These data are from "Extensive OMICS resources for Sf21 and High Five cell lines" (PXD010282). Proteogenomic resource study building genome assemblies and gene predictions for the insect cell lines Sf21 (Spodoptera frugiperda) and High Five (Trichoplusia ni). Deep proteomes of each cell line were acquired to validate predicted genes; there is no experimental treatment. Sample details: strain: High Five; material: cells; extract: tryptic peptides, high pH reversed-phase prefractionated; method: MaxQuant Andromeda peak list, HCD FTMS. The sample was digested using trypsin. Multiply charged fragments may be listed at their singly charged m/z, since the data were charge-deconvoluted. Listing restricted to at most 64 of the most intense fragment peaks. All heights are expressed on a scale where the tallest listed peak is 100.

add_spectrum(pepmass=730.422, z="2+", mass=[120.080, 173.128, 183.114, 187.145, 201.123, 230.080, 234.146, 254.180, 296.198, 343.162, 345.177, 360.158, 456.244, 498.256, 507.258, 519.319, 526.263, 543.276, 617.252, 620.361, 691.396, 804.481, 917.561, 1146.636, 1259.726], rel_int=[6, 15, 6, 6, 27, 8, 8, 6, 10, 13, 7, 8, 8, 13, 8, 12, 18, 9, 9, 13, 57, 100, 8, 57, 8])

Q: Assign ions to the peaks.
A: 234.146 y2 +SK | 620.361 y6 | 691.396 y7 +A | 804.481 y8 +L | 917.561 y9 +I | 1146.636 y11 +DN | 1259.726 y12 +I | 201.123 b2 +LS | 543.276 b5 +IDN | 183.114 b2-H2O | 296.198 b3-H2O | 173.128 a2 | 343.162 int(IDN) | 345.177 int(ATTA) | 456.244 int(IDNI)

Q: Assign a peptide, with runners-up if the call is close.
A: LSIDNILATTAISK, 0.99

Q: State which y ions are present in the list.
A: y2, y6, y7, y8, y9, y11 and y12.

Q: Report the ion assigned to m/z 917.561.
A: The peak at m/z 917.561 is y9: the last 9 residues (ILATTAISK), charge 1+.